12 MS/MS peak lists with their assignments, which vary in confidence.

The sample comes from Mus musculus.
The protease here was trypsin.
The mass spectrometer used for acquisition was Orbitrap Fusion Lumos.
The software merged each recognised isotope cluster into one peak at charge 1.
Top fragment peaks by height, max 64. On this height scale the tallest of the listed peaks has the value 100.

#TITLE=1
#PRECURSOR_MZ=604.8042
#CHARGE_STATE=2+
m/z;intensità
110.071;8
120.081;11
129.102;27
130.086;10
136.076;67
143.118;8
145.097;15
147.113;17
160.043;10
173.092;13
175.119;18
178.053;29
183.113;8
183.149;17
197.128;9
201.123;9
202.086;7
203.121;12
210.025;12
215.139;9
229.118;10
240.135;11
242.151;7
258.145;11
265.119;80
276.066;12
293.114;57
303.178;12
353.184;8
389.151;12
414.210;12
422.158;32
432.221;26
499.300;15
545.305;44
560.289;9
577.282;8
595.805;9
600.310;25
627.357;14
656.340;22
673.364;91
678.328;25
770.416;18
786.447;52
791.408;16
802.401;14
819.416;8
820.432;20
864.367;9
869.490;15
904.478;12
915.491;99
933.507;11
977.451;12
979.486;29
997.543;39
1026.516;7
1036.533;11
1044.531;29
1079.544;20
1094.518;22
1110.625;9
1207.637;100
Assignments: 175.12 y1; 201.12 a2; 229.12 b2; 577.28 y4; 678.33 y5; 791.41 y6; 979.49 y8; 1094.52 y9
ID: IDSTLTEC[Carbamidomethyl]LR with an M+1 precursor
Assignment confidence: strong
Intensity explained: 10% | Measured neutral mass: 1207.594 Da (M+1 peak)

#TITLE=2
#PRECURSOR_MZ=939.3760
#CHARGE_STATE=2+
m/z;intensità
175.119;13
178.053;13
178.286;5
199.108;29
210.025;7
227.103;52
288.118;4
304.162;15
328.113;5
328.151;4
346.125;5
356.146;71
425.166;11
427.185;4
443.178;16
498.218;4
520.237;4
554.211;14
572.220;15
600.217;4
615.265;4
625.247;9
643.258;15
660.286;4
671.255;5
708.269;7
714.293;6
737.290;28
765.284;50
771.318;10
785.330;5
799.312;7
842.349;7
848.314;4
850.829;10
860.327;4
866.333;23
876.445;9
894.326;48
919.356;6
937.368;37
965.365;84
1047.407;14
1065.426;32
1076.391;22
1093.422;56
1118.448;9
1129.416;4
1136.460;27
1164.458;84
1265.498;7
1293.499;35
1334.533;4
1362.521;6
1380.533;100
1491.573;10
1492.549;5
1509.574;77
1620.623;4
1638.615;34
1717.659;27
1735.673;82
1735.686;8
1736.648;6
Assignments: 175.12 y1; 199.11 PE-CO internal; 227.10 PE internal; 288.12 SEA internal; 304.16 y2; 328.11 EES-H2O internal; 346.13 EES internal; 356.15 PEE internal; 427.19 APEE internal; 443.18 PEES internal; 498.22 b5; 572.22 PEESE internal; 643.26 PEESEA internal; 714.29 b7; 765.28 y6; 785.33 b8; 894.33 y7; 965.37 y8; 1076.39 y9-NH3; 1093.42 y9; 1164.46 y10; 1293.50 y11; 1362.52 y12-H2O; 1380.53 y12; 1491.57 y13-H2O; 1492.55 y13-NH3; 1509.57 y13; 1638.62 y14; 1717.66 y15-H2O; 1735.67 y15
ID: AAPEESEAQAEGC[Carbamidomethyl]S[Formyl]EER
Assignment confidence: moderate
Measured neutral mass: 1876.737 Da

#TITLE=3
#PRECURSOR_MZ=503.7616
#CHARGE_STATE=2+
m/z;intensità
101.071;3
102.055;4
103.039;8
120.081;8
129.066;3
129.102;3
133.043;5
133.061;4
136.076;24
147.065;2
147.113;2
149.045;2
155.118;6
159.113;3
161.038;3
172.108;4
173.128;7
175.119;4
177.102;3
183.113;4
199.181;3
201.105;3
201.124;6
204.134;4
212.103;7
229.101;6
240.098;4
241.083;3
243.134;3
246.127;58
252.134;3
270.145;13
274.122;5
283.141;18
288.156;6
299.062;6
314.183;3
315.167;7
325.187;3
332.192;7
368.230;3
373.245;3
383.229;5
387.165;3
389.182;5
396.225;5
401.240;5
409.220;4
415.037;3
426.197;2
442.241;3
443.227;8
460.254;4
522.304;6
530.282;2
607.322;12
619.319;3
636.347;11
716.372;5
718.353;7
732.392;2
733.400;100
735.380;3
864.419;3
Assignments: 120.08 imm. F; 133.04 a1; 173.13 LS-CO internal; 175.12 y1; 183.11 LS-H2O internal; 201.12 LS internal; 212.10 PN internal; 246.13 a2; 274.12 b2; 315.17 NLS internal; 325.19 LPN internal; 409.22 y3; 522.30 y4; 619.32 y5-NH3; 636.35 y5; 716.37 y6-NH3; 733.40 y6
ID: C[Carbamidomethyl]LPNLSFR
Assignment confidence: very strong
Intensity explained: 51% | Measured neutral mass: 1005.509 Da | Peptide ends: one end was not made by the enzyme

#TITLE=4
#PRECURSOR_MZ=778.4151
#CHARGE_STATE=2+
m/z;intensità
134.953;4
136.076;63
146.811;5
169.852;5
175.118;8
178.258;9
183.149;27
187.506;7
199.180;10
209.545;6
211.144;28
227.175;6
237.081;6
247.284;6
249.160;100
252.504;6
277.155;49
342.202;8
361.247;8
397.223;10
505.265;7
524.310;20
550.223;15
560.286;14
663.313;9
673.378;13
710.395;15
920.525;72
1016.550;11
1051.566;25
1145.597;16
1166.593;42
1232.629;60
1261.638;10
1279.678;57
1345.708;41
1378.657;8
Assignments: 136.08 imm. Y; 183.15 PL-CO internal; 199.18 LL-CO internal; 211.14 PL internal; 227.18 LL internal; 249.16 a2; 277.16 b2; 342.20 LLD internal; 361.25 y3; 397.22 PLW internal; 505.27 b4; 524.31 y4; 560.29 PLWY internal; 710.40 y5; 920.53 y7; 1051.57 y8; 1166.59 y9; 1279.68 y10
ID: YLLDMPLWYLTK
Assignment confidence: very strong
Intensity explained: 70% | Measured neutral mass: 1554.816 Da | Peptide ends: one end was not made by the enzyme

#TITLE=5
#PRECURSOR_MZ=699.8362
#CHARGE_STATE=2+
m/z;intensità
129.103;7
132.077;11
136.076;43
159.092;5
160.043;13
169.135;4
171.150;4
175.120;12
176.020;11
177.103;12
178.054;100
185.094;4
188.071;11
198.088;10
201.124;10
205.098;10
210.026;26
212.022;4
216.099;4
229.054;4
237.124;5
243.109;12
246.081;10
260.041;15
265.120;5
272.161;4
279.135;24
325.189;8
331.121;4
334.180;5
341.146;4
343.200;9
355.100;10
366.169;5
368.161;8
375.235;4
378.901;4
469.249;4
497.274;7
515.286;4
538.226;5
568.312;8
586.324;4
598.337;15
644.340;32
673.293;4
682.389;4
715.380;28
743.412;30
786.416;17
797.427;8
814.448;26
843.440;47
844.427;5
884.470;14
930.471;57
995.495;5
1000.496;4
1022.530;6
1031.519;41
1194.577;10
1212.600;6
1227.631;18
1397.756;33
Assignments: 136.08 imm. Y; 175.12 y1; 177.10 a2; 198.09 SGA-H2O internal; 205.10 b2; 216.10 SGA internal; 368.16 b3; 538.23 b5-H2O; 644.34 y6; 715.38 y7; 786.42 y8; 843.44 y9; 930.47 y10; 1031.52 y11; 1194.58 y12
ID: GFYTSGAAPSVS[Formyl]AR
Assignment confidence: weak
Not ruled out: GFYTSGAAPS[Formyl]VSAR (weak)
These differ only in where the modification sits.
Measured neutral mass: 1397.658 Da

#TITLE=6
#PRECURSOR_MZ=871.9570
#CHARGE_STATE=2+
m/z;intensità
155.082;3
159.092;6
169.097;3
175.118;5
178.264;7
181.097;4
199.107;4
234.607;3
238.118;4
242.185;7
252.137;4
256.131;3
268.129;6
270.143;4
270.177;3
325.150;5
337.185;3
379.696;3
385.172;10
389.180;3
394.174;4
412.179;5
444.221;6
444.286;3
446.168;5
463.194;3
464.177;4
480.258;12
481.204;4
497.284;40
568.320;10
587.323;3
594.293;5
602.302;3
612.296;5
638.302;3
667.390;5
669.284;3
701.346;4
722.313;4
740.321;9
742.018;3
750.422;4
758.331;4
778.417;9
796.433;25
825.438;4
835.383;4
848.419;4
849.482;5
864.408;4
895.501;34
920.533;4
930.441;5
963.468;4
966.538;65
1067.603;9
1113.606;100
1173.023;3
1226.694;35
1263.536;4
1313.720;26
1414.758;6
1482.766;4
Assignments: 155.08 GP internal; 169.10 AP internal; 175.12 y1; 181.10 PT-H2O internal; 199.11 PT internal; 238.12 GPT-H2O internal; 252.14 PPG internal; 256.13 GPT internal; 412.18 b5-H2O; 480.26 y5-NH3; 497.28 y5; 568.32 y6; 612.30 b7-H2O; 667.39 y7; 778.42 y8-H2O; 796.43 y8; 848.42 b9; 895.50 y9; 966.54 y10; 1113.61 y11; 1226.69 y12; 1313.72 y13; 1414.76 y14
ID: SSGPTSLFAVT[Formyl]VAPPGAR
Assignment confidence: strong
Intensity explained: 69% | Measured neutral mass: 1741.899 Da

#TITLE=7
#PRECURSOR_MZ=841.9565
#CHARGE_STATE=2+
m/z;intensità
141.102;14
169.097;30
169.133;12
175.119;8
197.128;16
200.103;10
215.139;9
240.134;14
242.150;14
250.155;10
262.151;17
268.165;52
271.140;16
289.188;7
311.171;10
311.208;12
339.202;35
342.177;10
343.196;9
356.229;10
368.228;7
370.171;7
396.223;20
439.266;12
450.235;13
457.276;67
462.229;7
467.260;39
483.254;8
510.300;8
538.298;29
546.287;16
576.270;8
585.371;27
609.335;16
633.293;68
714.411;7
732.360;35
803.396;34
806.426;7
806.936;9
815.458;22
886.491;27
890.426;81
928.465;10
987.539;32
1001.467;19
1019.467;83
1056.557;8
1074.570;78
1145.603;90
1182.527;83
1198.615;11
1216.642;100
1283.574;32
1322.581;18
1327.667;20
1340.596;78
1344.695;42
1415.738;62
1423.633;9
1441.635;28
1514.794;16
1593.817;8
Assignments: 141.10 a2; 169.10 b2; 169.13 PV-CO internal; 197.13 PV internal; 200.10 AQ internal; 240.13 PAA internal; 250.16 b3-H2O; 268.17 b3; 271.14 AQA internal; 289.19 y3; 311.17 PAAA internal; 311.21 a4; 339.20 b4; 342.18 AQAA internal; 343.20 y4-NH3; 368.23 KPAA internal; 396.22 PVAQ internal; 439.27 a5; 450.24 b5-NH3; 457.28 y5; 467.26 b5; 510.30 a6; 538.30 b6; 585.37 y6; 609.34 b7; 714.41 y7; 806.43 y17(2+); 815.46 y8; 886.49 y9; 987.54 y10; 1056.56 y11-H2O; 1074.57 y11; 1145.60 y12; 1198.62 y13-H2O; 1216.64 y13; 1327.67 y14-NH3; 1344.70 y14; 1415.74 y15; 1514.79 y16
ID: APVAQAASTATEKPAAAK
Assignment confidence: very strong
Intensity explained: 59% | Measured neutral mass: 1681.898 Da | Peptide ends: one end was not made by the enzyme

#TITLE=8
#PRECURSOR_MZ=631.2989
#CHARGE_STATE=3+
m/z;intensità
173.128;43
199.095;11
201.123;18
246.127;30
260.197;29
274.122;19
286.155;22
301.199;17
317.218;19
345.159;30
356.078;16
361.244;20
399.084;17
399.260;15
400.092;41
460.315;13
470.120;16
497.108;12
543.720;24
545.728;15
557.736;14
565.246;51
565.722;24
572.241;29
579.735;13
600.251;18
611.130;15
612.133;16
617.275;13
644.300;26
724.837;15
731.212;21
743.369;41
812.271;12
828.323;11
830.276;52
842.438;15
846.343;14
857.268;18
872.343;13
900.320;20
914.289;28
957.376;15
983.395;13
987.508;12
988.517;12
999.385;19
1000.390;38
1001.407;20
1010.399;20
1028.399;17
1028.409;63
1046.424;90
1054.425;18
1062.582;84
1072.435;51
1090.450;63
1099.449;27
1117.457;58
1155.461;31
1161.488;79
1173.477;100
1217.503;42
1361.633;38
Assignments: 246.13 a2; 274.12 b2; 345.16 b3; 644.30 y6; 724.84 y14(2+); 743.37 y7; 842.44 y8; 1361.63 y13
ID: C[Carbamidomethyl]LAVSPSGDYVVSASHDK
Assignment confidence: strong
Intensity explained: 12% | Measured neutral mass: 1890.875 Da | Peptide ends: one end was not made by the enzyme

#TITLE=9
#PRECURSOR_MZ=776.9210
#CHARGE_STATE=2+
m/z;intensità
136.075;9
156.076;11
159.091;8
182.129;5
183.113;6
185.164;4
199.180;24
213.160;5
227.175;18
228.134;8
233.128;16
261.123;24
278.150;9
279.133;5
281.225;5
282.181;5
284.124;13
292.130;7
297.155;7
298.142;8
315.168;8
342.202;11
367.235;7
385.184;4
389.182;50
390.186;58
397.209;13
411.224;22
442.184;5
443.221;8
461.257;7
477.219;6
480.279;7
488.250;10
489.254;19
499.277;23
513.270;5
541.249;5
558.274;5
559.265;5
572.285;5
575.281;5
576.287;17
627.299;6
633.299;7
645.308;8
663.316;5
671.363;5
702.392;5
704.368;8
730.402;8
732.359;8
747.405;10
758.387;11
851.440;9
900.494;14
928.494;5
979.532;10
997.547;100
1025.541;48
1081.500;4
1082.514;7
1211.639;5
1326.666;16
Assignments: 199.18 a2; 227.18 b2; 342.20 b3; 480.28 PPTAI internal; 499.28 y9(2+); 702.39 y6; 900.49 y8; 979.53 y9-H2O; 997.55 y9; 1211.64 y11; 1326.67 y12
ID: LLDS[Formyl]VPPTAISHFK
Assignment confidence: very weak
Measured neutral mass: 1551.827 Da

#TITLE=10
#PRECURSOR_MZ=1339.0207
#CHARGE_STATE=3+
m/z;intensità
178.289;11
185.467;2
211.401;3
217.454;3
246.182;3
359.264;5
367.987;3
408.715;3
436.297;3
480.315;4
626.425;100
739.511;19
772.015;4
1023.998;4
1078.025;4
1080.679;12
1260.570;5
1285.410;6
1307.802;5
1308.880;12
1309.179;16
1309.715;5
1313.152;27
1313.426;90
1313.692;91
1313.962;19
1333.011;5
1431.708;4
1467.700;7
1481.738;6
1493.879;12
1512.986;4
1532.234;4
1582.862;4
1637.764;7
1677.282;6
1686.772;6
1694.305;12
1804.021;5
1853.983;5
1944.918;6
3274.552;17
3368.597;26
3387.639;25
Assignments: 246.18 y2; 359.26 y3; 480.32 PGLLV internal; 626.43 y6; 739.51 y7; 1080.68 y10; 1307.80 y12; 1481.74 b15; 1493.88 y13; 1637.76 b17-H2O; 1944.92 b20; 3368.60 b32-H2O
ID: SNGGVVSLSVEHSEVSSAFATEEQSWNLNNLLPGLLVK with an M+3 precursor
Assignment confidence: weak
Not ruled out: SN[Deamidated]GGVVSLSVEHSEVSSAFATEEQSWNLNNLLPGLLVK with an M+2 precursor (very weak)
Either deamidation, or the instrument picked a heavier isotope.
Measured neutral mass: 4014.040 Da (M+3 peak)

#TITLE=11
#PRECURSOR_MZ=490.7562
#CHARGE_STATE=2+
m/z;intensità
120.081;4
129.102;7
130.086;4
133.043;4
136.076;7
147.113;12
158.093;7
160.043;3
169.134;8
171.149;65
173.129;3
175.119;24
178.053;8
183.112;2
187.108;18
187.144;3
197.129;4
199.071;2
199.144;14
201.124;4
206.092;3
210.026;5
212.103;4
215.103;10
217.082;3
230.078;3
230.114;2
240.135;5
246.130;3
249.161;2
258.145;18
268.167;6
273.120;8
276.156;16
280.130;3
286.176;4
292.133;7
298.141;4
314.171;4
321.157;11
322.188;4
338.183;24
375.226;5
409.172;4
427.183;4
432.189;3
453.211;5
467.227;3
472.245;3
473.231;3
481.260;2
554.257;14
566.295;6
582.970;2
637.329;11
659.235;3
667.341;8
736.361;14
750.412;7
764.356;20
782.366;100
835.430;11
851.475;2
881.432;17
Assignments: 136.08 imm. Y; 158.09 y1-NH3; 171.15 a2; 173.13 LS-CO internal; 175.12 y1; 183.11 LS-H2O internal; 187.11 VS[Formyl]-CO internal; 199.07 SE-H2O internal; 199.14 b2; 201.12 LS internal; 215.10 VS[Formyl] internal; 217.08 SE internal; 286.18 a3; 314.17 b3; 321.16 y2-NH3; 338.18 y2; 467.23 y3; 554.26 y4; 667.34 y5; 764.36 y6-H2O; 782.37 y6; 881.43 y7
ID: VVS[Formyl]LSEYR
Assignment confidence: strong
Intensity explained: 61% | Measured neutral mass: 979.498 Da

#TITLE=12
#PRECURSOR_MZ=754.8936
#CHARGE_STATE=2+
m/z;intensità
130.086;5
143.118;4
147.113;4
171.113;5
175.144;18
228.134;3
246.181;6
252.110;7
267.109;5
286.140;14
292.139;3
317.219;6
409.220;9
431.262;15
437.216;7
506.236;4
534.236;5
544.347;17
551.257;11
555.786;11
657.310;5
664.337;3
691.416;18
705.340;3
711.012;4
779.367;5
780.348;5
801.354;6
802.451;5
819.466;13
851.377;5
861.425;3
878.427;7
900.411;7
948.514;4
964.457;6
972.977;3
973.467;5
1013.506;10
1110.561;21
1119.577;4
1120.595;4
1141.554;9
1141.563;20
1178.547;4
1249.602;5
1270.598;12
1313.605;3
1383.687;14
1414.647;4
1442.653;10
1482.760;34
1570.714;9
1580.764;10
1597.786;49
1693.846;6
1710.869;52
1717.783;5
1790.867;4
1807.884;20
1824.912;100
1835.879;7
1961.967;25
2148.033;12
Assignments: 130.09 y1-NH3; 143.12 a2; 147.11 y1; 171.11 b2; 286.14 b3; 555.79 y9(2+); 1013.51 y8; 1110.56 y9; 1178.55 b10; 1249.60 b11
ID: AVDIPH[Carbamidomethyl]MDIEALK
Assignment confidence: very weak
Not ruled out: AVDIPHMDIE[Carbamidomethyl]ALK (very weak)
These differ only in where the modification sits.
Measured neutral mass: 1507.773 Da